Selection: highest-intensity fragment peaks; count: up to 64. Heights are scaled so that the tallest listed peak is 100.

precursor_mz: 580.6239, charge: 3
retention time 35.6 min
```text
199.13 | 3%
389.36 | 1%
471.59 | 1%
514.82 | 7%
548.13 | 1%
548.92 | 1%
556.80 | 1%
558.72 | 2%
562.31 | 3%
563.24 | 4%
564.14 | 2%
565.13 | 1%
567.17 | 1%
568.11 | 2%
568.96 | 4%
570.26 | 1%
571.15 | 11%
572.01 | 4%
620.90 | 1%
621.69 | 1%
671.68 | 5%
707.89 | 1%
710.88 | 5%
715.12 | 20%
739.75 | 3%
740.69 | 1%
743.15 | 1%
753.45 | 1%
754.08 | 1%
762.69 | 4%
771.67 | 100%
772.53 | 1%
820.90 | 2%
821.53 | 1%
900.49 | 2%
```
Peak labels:
mz,ion
771.67,y12^2+
715.12,y11^2+
514.82,y12^3+
671.68,y10^2+
563.24,y8^2+
199.13,b2
Proposed peptide: VVLSTDEHEYTKYR (confidence 0.99)
PTMs: none | Chemical formula: C77H118N20O26 | Calculated monoisotopic mass: 1738.8526 Da | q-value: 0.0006 | Measured neutral mass: 1738.850 Da | Order taken from the database: T5-D6, E7-R14

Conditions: Sample: Magallana gigas. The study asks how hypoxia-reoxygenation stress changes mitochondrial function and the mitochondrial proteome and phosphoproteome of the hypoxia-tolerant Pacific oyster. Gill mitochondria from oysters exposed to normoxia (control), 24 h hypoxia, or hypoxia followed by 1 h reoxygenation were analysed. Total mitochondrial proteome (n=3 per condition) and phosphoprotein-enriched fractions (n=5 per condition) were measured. Experimental condition: material: gill mitochondria. Cleavage enzyme: trypsin. Peptides were fragmented with CID. Fragment m/z values are accurate only to about 0.5.